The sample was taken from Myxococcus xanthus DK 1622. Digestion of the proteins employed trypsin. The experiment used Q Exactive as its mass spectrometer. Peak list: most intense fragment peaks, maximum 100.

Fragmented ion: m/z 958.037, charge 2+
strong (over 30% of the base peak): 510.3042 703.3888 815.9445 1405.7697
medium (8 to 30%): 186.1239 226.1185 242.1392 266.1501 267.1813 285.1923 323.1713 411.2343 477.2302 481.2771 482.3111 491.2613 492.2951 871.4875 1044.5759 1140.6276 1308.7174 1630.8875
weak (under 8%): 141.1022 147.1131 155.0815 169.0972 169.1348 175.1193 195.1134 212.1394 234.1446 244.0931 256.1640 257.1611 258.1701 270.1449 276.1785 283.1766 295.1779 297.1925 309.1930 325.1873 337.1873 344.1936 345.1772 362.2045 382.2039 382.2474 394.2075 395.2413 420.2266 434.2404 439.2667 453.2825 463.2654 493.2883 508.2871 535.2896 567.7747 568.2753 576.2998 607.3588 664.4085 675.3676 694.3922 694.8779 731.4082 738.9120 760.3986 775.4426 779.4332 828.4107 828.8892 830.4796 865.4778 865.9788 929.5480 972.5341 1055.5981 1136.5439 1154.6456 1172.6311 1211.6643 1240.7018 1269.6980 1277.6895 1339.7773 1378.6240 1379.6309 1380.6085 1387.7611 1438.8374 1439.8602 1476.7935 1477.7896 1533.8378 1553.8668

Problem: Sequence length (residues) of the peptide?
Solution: 20 residues.

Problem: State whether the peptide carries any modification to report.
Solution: No modification to report.

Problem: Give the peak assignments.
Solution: y(1) = 147.1131, y(2) = 234.1446, y(3) = 362.2045, y(4) = 477.2302, y(5) = 576.2998, y(6) = 675.3676, y(8) = 871.4875, y(9) = 972.5341, y(11) = 1140.6276, y(12) = 1211.6643, y(13) = 1308.7174, y(14) = 1405.7697, y(14)++ = 703.3888, y(15) = 1476.7935, y(15)++ = 738.9120, y(16) = 1533.8378, y(17) = 1630.8875, y(17)++ = 815.9445, y(18)++ = 865.4778, b(2) = 186.1239, b(3) = 285.1923, b(4) = 382.2474, b(5) = 439.2667, b(6) = 510.3042, b(7) = 607.3588, b(9) = 775.4426, b(12) = 1044.5759, b(14) = 1240.7018, b(15) = 1339.7773, b(16) = 1438.8374, b(17) = 1553.8668, y(3)-H2O = 344.1936, y(3)-NH3 = 345.1772, y(14)-H2O = 1387.7611, y(14)-H2O++ = 694.3922, y(14)-NH3++ = 694.8779, b(2)-NH3 = 169.0972, b(3)-H2O = 267.1813, b(6)-H2O = 492.2951, b(11)-H2O++ = 463.2654, a(6) = 482.3111, internal PG = 155.0815, internal PP = 195.1134, internal PGA = 226.1185, internal DQ = 244.0931, internal APP = 266.1501, internal PAT = 270.1449, internal PGAP = 323.1713, internal VPGA = 325.1873, internal APPA = 337.1873, internal PGAPP = 420.2266, internal PPAPA = 434.2404, internal PGAPPA = 491.2613, internal PPAPAT = 535.2896, y(18)++ isotope = 865.9788, y(15) isotope = 1477.7896

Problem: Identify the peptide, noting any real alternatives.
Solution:
#1 GKVPGAPPAPATPVVVDQSK (almost certain)

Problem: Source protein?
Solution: Lipoprotein (MXAN_5315, Q1D1K7), residues 145 to 164.

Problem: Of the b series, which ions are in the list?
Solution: b2, b3, b4, b5, b6, b7, b9, b12, b14, b15, b16 and b17.

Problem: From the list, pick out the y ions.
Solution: y1, y2, y3, y4, y5, y6, y8, y9, y11, y12, y13, y14, y15, y16, y17 and y18.